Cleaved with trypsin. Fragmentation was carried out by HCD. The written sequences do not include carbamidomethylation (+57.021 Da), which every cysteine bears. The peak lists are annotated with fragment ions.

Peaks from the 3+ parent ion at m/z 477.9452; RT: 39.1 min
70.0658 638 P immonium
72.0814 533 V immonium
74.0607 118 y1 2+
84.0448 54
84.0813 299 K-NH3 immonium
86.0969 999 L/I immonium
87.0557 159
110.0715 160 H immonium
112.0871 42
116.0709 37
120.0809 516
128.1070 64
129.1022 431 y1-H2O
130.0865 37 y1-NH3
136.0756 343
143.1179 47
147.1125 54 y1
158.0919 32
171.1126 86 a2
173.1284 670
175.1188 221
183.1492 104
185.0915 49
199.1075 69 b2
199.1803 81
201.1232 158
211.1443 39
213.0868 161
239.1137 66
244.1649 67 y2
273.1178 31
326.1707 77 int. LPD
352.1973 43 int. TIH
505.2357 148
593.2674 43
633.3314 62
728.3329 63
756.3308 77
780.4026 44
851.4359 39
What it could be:
#1 TPLPDIVTIHTPK | uncertain
#2 TPLPDLVTIHTPK | uncertain
Mass alone cannot separate the I and L versions.
Likely interfering peptide: SLSDRFSYVAFKTNDR (4+, m/z 477.24): 175.1188 y1, 201.1232 b2, 505.2357 y4, 633.3314 y5, 780.4026 y6, 851.4359 y7